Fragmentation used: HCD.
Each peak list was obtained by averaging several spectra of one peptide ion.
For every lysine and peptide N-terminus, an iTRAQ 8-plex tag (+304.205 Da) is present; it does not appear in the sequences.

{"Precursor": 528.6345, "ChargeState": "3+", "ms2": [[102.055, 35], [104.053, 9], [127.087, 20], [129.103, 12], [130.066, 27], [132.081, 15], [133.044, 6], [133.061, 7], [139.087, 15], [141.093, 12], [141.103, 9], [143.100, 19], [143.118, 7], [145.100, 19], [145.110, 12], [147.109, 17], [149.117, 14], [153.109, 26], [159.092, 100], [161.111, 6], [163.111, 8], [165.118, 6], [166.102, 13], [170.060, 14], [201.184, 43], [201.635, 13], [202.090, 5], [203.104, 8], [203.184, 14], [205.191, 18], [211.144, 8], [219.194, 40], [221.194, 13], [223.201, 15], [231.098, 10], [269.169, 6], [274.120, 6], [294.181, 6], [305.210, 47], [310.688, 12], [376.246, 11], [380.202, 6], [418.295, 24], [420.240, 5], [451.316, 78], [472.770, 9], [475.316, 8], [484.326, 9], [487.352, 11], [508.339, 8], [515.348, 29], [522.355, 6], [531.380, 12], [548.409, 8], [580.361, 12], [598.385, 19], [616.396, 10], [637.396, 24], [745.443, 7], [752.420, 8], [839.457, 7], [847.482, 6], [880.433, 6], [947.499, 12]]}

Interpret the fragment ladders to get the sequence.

Precursor m/z 528.6345 at 3+ works out to 1582.882 Da neutral mass.

Take water plus a proton (19.018) as the start and read the y series from the C-terminus:
y1 451.316: +432.298 = K(+304.21)
y2 637.396: +186.080 = W
y3 752.420: +115.024 = D
y4 839.457: +87.037 = S
Delta (MH+ - last y): 744.43 = residues left unassigned

b ladder as read from the N-terminus, with a proton (1.007) as the base:
b2 515.348: +514.341 = perhaps L/I + P, after taking off the terminal +304.21 (order unknown)
b3 616.396: +101.048 = T
b4 745.443: +129.047 = E
b6 947.499: +202.056 = perhaps D + S (order unknown)
From the final b ion to the full peptide (MH+, water subtracted): 618.38 = perhaps K(+304.21) + W (order unknown)

Combined: (514.341 Da)TESDWK. These steps give only the mass of each gap.

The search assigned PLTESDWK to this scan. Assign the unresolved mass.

- [iTRAQ8plex]-PL: calculated 514.342, observed 514.341
Peptide mass: 1582.882 Da (calculated).

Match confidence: 0.99
Peak annotations: {"imm(W)": 159.092, "y1": 451.316, "whole tag": 305.210, "imm(E)": 102.055, "b2": 515.348, "y2": 637.396, "b3-H2O": 598.385, "b6": 947.499, "y2-NH3(2+)": 310.688, "a2": 487.352, "b3": 616.396, "y3": 752.420, "b4": 745.443, "y4": 839.457}